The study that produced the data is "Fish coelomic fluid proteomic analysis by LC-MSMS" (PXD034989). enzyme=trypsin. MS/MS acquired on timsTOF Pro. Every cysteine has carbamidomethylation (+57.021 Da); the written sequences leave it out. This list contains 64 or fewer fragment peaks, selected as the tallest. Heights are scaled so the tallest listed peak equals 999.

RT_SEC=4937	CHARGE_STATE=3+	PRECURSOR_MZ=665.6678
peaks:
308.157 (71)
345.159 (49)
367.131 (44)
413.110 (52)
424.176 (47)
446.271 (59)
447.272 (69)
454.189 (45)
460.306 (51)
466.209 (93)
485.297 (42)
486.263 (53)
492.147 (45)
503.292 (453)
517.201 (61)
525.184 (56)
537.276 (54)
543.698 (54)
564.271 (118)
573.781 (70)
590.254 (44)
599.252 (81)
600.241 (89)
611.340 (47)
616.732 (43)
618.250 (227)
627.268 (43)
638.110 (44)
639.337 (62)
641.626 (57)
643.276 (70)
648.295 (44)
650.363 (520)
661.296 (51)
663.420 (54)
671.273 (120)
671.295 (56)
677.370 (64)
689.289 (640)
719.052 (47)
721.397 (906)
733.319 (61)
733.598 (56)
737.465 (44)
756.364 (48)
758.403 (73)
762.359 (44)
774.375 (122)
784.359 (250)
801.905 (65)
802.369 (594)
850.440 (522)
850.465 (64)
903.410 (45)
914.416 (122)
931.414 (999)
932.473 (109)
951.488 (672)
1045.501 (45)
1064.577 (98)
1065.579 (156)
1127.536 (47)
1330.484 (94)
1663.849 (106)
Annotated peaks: y4 446.271; y5 +G 503.292; y6 +F 650.363; y7 +A 721.397; y8 +E 850.440; y9 +T 951.488; y10 +I 1064.577; b4 517.201; b5 +T 618.250; b6 +A 689.289; b7 +L 802.369; b8 +E 931.414; b8(2+) 466.209; y5-17 486.263; b5-18 600.241; b6-18 671.273; b7-18 784.359; b10-18 1127.536; b10-18(2+) 564.271; a5 590.254; a6 661.296; a7 774.375
Top candidate: HTYDTALEITEAFGSAIR
Estimated confidence: 0.99
Other contenders: none close
Molecular formula: C88H135N23O30
Calculated monoisotopic mass: 1993.9745 Da
Bond coverage: 11 of 17
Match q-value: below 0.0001
Measured neutral mass: 1993.982 Da
Order taken from the database: H1-D4, S15-R18